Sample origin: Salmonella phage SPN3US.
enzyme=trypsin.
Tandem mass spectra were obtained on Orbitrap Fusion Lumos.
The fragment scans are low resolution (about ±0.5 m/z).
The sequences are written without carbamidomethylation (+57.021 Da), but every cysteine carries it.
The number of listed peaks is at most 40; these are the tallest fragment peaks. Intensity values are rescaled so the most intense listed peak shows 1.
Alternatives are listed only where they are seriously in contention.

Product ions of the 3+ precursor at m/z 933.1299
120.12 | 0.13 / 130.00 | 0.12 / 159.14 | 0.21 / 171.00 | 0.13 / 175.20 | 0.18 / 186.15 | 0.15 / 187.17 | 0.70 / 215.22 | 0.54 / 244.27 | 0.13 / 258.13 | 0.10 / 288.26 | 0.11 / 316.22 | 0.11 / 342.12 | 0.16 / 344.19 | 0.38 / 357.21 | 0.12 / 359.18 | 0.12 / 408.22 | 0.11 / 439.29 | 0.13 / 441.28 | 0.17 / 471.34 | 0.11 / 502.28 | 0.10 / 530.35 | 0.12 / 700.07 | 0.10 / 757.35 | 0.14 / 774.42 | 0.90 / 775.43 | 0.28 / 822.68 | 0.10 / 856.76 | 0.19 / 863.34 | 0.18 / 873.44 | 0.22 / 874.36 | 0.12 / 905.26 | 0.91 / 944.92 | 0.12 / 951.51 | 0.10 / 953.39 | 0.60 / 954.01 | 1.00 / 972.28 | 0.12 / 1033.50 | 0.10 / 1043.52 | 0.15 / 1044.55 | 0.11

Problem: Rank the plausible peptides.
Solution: TLEWSTSSPPPFYNFAVVPHVHER
Confidence: 99%

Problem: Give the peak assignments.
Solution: 905.26 y15++; 774.42 y6+; 187.17 a2+; 953.39 y16++; 215.22 b2+; 344.19 b3+; 775.43 y6+ iso1; 873.44 y7+; 159.14 imm. W; 856.76 y14++; 175.20 y1+; 441.28 y3+; 1043.52 y9+; 757.35 y6-NH3+; 120.12 imm. F; 874.36 y7+ iso1; 530.35 b4+; 316.22 a3+; 1044.55 y9+ iso1; 502.28 a4+

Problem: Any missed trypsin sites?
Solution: None present.

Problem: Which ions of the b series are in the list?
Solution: b2, b3 and b4.

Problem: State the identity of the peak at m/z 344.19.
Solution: The peak at m/z 344.19 comes from b3+, that is, the first 3 residues (TLE), charge 1+.

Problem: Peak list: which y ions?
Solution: y1, y3, y6, y7, y9, y14, y15 and y16.